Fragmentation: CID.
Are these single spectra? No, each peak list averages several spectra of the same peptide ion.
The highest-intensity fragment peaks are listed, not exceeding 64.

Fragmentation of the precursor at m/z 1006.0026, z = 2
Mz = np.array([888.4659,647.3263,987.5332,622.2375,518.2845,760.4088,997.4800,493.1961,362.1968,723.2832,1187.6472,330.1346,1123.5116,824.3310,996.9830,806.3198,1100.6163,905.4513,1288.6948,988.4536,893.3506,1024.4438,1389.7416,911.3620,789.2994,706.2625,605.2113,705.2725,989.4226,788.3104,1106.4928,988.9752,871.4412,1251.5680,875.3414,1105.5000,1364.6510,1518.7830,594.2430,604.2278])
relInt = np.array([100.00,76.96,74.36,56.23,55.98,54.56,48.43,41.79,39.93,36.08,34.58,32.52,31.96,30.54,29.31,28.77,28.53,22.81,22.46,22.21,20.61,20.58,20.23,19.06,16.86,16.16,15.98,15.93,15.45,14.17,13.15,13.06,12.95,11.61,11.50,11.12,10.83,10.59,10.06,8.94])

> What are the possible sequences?
* SNQYETTSLVQIEGVNTK | high

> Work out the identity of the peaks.
* 362.1968 = y3
* 518.2845 = y5
* 647.3263 = y6
* 760.4088 = y7
* 888.4659 = y8
* 987.5332 = y9
* 1100.6163 = y10
* 1187.6472 = y11
* 1288.6948 = y12
* 1389.7416 = y13
* 1518.7830 = y14
* 905.4513 = y16²⁺
* 330.1346 = b3
* 493.1961 = b4
* 622.2375 = b5
* 723.2832 = b6
* 824.3310 = b7
* 911.3620 = b8
* 1024.4438 = b9
* 1123.5116 = b10
* 1251.5680 = b11
* 1364.6510 = b12
* 871.4412 = y8-NH3
* 604.2278 = b5-H2O
* 605.2113 = b5-NH3
* 705.2725 = b6-H2O
* 706.2625 = b6-NH3
* 806.3198 = b7-H2O
* 893.3506 = b8-H2O
* 1105.5000 = b10-H2O
* 1106.4928 = b10-NH3
* 594.2430 = a5
* 996.9830 = p-H2O²⁺
* 997.4800 = p-NH3²⁺

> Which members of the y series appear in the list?
y3, y5, y6, y7, y8, y9, y10, y11, y12, y13, y14 and y16.